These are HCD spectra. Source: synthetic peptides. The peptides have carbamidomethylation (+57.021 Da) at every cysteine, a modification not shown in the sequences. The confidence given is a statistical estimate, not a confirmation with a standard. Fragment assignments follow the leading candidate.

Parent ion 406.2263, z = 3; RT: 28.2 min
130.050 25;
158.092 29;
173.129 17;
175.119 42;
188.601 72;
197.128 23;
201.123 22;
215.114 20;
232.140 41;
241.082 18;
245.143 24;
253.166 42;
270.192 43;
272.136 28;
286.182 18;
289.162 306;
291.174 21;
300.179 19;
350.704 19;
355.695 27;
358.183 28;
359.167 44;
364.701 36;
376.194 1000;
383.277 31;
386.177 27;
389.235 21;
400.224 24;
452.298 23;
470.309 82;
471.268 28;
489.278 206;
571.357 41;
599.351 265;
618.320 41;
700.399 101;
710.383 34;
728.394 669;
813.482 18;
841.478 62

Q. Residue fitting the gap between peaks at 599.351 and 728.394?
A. Taking the difference yields 129.043, in agreement with glutamate (E), residue mass 129.043.

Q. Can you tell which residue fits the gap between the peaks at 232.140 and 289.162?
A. A gap of 57.022 fits glycine (G), residue mass 57.021.

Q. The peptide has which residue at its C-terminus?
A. It is arginine (R).

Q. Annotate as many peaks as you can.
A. {"175.119": "y1", "232.140": "y2", "289.162": "y3", "376.194": "y4", "188.601": "y4^2+", "489.278": "y5", "245.143": "y5^2+", "618.320": "y6", "270.192": "b2", "383.277": "b3", "470.309": "b4", "599.351": "b5", "300.179": "b5^2+", "728.394": "b6", "364.701": "b6^2+", "841.478": "b7", "158.092": "y1-NH3", "215.114": "y2-NH3", "272.136": "y3-NH3", "358.183": "y4-H2O", "359.167": "y4-NH3", "471.268": "y5-H2O", "253.166": "b2-NH3", "452.298": "b4-H2O", "291.174": "b5-H2O^2+", "710.383": "b6-H2O", "355.695": "b6-H2O^2+", "571.357": "a5", "700.399": "a6", "813.482": "a7", "400.224": "parent-H2O^3+", "173.129": "int LS-CO", "201.123": "int LS"}

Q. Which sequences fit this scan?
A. {"LRLSEELSGGR": "99%"}

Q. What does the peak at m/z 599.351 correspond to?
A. The ion b5 gives the peak at m/z 599.351; it corresponds to the first 5 residues (LRLSE), charge 1+.

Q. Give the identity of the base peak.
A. mz=376.194; ion=y4; description=the last 4 residues (SGGR), charge 1+

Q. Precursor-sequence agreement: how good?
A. Theory gives m/z 406.2263; the error is then -0.1 ppm.